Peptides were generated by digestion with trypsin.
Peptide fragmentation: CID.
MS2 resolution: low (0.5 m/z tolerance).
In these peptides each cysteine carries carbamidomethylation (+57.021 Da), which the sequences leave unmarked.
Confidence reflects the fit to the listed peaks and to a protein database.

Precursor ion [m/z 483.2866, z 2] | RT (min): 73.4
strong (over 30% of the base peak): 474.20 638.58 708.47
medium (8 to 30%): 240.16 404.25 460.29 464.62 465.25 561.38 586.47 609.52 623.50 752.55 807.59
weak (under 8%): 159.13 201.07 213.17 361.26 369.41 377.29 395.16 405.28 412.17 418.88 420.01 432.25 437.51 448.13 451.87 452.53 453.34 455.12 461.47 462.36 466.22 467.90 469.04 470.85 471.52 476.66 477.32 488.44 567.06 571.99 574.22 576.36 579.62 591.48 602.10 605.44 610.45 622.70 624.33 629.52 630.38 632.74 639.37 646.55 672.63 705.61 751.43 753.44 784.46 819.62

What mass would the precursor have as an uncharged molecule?
From (m/z − 1.00728) × 2 we get 964.559 Da.

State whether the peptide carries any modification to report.
No modification to report.

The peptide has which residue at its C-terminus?
The residue is lysine (K).

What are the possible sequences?
GTVFTVTLK - near certain

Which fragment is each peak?
159.13 [b2]; 240.16 [b3-H2O]; 361.26 [y3]; 404.25 [y7^2]; 405.28 [b4]; 460.29 [y4]; 461.47 [y4+i]; 474.20 [precursor-H2O^2]; 561.38 [y5]; 605.44 [b6]; 708.47 [y6]; 807.59 [y7]; 819.62 [b8]

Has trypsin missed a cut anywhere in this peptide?
It has none.

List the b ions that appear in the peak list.
b2, b4, b6 and b8.

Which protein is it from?
Alkaline phosphatase synthesis sensor protein PhoR (phoR, P23545), residues 564 to 572.

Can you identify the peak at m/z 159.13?
m/z 159.13, ion b2, the first 2 residues (GT), charge 1+.